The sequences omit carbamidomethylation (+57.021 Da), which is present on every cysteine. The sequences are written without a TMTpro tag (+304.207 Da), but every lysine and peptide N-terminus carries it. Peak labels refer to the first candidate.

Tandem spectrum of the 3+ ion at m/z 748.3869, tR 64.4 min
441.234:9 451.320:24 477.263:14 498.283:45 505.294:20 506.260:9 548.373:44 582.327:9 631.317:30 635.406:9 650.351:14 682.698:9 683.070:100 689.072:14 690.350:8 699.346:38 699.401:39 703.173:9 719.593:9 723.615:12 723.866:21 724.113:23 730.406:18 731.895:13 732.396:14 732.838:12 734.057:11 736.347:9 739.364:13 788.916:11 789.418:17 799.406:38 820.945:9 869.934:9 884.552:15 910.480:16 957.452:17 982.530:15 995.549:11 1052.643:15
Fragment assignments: y1 at 451.320, b7-H3PO4 2+ at 498.283, b2 at 505.294, y2 at 548.373, b9-H3PO4 2+ at 582.327, b9 2+ at 631.317, b13-H3PO4 2+ at 799.406, y13-H3PO4 2+ at 820.945, y13 2+ at 869.934, y6-H3PO4 at 884.552, y6 at 982.530, y8-H3PO4 at 1052.643
Candidates, best first:
1) AEPRAPS(ph)PAPAVS(ph)PK - 90%
Modified residues: phosphorylation on S7 and phosphorylation on S13 | Share of listed intensity explained: 35% | Bonds covered: 4 of 14 | Protein's organism: Mus musculus | Observed mass: 2242.139 Da | Order not shown by the fragments: A1-E2, P3-A9, P10-S13

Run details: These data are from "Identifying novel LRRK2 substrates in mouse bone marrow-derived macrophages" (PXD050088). Derived from Mus musculus. The study asks how the Parkinson's disease-linked LRRK2 G2019S variant, and a kinase-dead D1994A mutant, change LRRK2 substrate phosphorylation in mouse bone marrow-derived macrophages after lysosomal damage. Wild-type and mutant macrophages, untreated or treated with LLOMe, were compared by TMTpro 16-plex proteomics and phosphoproteomics with four replicates per condition. Protease: trypsin. For these measurements the instrument was Orbitrap Eclipse and fragmentation was done by CID.